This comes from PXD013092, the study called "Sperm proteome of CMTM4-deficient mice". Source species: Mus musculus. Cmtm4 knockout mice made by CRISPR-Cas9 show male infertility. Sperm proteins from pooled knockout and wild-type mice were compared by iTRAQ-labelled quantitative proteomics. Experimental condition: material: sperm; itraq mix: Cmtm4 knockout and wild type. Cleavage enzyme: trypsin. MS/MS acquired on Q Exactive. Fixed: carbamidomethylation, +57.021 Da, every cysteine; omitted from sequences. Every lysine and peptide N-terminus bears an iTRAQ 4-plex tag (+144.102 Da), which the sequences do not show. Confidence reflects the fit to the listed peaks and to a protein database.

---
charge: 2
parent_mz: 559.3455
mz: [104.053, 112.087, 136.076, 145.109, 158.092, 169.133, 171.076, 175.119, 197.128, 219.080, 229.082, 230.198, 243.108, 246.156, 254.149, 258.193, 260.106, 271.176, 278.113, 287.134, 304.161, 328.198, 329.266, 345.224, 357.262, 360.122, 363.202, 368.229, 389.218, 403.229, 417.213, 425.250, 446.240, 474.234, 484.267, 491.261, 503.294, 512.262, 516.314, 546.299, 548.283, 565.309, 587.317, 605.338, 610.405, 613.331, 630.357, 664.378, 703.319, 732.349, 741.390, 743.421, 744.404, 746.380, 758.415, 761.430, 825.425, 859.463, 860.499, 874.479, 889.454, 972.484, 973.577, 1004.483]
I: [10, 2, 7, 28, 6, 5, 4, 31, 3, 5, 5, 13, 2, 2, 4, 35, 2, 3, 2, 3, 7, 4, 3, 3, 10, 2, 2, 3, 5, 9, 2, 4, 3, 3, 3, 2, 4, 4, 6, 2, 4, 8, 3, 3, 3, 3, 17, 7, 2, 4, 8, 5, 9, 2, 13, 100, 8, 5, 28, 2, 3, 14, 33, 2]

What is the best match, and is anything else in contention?
1. LVPVGYGIR, probability 99%

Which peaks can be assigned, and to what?
m/z 112.087: Imm-R-NH3
m/z 136.076: Imm-Y
m/z 145.109: tag ion
m/z 158.092: y1-NH3
m/z 169.133: internal VP-CO
m/z 175.119: y1
m/z 197.128: internal VP
m/z 230.198: a1
m/z 254.149: internal PVG
m/z 258.193: b1
m/z 271.176: y2-NH3
m/z 278.113: internal GYG
m/z 328.198: y3-NH3
m/z 329.266: a2
m/z 345.224: y3
m/z 357.262: b2
m/z 417.213: internal PVGY
m/z 474.234: internal PVGYG
m/z 491.261: y4-NH3
m/z 548.283: y5-NH3
m/z 565.309: y5
m/z 587.317: internal PVGYGI
m/z 610.405: b5
m/z 664.378: y6
m/z 744.404: y7-NH3
m/z 761.430: y7
m/z 860.499: y8

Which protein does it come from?
Elongation factor 1-delta (Eef1d, P57776), residues 233 to 241.

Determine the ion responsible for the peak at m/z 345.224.
Assignment for m/z 345.224: y3, i.e. the last 3 residues (GIR), charge 1+.

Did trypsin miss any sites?
Zero missed sites.